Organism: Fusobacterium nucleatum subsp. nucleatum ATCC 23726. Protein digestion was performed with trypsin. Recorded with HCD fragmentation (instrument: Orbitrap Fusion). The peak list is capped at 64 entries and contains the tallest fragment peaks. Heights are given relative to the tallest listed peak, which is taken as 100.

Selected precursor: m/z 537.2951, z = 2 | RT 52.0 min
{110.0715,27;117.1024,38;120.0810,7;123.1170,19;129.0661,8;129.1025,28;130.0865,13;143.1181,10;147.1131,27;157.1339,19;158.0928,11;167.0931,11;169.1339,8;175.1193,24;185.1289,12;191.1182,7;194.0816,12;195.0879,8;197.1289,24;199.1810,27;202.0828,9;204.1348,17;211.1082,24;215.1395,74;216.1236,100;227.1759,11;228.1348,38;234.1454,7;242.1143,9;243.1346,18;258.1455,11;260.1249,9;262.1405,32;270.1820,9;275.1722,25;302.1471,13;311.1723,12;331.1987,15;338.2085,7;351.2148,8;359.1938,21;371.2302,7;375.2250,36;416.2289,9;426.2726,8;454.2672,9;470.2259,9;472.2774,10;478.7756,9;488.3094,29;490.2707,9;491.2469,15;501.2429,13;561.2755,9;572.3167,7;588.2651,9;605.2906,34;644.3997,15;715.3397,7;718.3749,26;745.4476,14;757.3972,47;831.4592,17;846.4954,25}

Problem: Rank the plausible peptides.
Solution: EILLNSEAGK
Chance of being right: 0.99
Not ruled out: -

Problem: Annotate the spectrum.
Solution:
  129.1025 y1-H2O
  130.0865 y1-NH3
  147.1131 y1
  204.1348 y2
  215.1395 a2
  243.1346 b2
  258.1455 y3-NH3
  275.1722 y3
  338.2085 b3-H2O
  416.2289 y8²⁺
  491.2469 y5
  588.2651 y6-NH3
  605.2906 y6
  718.3749 y7
  831.4592 y8

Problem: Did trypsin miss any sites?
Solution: Zero.

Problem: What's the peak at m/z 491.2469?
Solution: The ion y5 accounts for m/z 491.2469: the last 5 residues (SEAGK), charge 1+.

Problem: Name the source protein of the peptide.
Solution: Uncharacterized protein (HMPREF0397_0705, D5RBX0), residues 213 to 222.

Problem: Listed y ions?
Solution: y1, y2, y3, y5, y6, y7 and y8.